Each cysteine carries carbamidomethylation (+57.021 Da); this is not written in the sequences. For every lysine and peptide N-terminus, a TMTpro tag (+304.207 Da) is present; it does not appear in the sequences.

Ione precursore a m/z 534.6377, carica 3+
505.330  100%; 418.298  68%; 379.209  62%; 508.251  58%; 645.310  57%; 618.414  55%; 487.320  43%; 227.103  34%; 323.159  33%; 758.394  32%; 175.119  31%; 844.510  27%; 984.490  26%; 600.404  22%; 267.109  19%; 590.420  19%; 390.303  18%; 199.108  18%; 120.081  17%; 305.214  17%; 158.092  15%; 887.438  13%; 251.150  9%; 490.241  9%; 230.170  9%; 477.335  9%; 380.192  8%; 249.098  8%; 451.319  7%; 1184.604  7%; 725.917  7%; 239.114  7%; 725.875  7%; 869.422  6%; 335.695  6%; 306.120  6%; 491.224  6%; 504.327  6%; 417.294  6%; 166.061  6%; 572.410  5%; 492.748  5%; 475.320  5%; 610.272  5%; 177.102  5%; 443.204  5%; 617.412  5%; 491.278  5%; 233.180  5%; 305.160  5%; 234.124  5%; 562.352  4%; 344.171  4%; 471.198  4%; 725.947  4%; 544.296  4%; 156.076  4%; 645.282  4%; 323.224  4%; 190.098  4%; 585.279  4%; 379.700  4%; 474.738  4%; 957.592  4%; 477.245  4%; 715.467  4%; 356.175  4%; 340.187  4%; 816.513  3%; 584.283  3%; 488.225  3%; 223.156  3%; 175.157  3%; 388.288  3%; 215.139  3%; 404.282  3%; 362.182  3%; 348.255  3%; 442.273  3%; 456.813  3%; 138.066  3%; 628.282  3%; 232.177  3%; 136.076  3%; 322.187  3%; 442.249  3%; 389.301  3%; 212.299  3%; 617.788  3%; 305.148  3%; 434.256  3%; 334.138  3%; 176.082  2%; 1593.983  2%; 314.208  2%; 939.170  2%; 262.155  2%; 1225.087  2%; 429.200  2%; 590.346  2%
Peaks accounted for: y1+ +R at 175.119, y2+ +F at 322.187, y3+ +G at 379.209, y4+ +E at 508.251, y5+ +H at 645.310, y5++ at 323.159, y6+ +I at 758.394, y6++ at 379.700, y7+ +E at 887.438, y8+ +P at 984.490, y8++ at 492.748, y10+ +SL at 1184.604, b1+ +L at 418.298, b2+ +S at 505.330, b3+ +L at 618.414, b4+ +P at 715.467, b5+ +E at 844.510, b6+ +I at 957.592, y1-NH3+ at 158.092, y2-NH3+ at 305.160, y3-NH3+ at 362.182, y4-H2O+ at 490.241, y4-NH3+ at 491.224, y5-NH3+ at 628.282, y7-H2O+ at 869.422, b2-H2O+ at 487.320, b3-H2O+ at 600.404, a1+ at 390.303, a2+ at 477.335, a3+ at 590.420, a5+ at 816.513, int. PE-CO at 199.108, int. IH-CO at 223.156, int. PE at 227.103, int. HE-CO at 239.114, int. HE-H2O at 249.098, int. IH at 251.150, int. HE at 267.109, int. EGF at 334.138, int. LPE at 340.187, int. EIH at 380.192, int. HEGF at 471.198, int. PEIH at 477.245, immonium F at 120.081, tag ion at 305.214
Ranking:
- LSLPEIHEGFR, 99%
PTMs: only the fixed ones | Elemental formula: C67[13C]7H117N17[15N]2O20 | Calculated monoisotopic mass: 1600.8898 Da | Error: +0.9 ppm | Bonds covered: 10 of 10 | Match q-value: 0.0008 | From protein: Serpin family A member 4 (Serpina4, A0ABK0LIE8) | Position in protein: 139-149 | Organism: Rattus norvegicus | Order taken from the database: none

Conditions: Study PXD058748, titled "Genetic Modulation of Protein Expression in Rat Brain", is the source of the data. Sample organism: Rattus norvegicus. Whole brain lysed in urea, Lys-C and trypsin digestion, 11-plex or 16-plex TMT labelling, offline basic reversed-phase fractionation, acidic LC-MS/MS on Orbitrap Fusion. Sample conditions: material: whole brain. The protease here was trypsin. For these measurements the instrument was Orbitrap Fusion and fragmentation was done by HCD.